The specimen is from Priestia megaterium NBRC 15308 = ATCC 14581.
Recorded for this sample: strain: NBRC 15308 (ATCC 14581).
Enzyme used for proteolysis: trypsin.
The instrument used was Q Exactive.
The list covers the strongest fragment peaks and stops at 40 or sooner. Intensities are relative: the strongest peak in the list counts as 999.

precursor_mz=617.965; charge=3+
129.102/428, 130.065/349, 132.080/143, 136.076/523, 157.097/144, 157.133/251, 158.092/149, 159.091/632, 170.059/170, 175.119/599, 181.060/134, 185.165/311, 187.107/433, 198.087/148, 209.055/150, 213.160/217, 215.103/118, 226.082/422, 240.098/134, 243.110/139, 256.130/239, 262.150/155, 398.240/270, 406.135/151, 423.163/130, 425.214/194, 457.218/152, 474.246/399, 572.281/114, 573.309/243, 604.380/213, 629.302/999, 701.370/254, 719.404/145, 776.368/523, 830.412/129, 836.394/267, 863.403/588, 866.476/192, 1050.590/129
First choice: KLCEQYAWEQVNGQR
Reliability: 0.90
Modifications: none | Chemical formula: C80H122N24O25S | Explained intensity: 25% | Observed mass: 1850.873 Da | Order not shown by the fragments: K1-A7, V11-Q14
Annotated peaks:
175.119 → y1
573.309 → y5
701.370 → y6
830.412 → y7
836.394 → b7
158.092 → y1-NH3
136.076 → Imm-Y
159.091 → Imm-W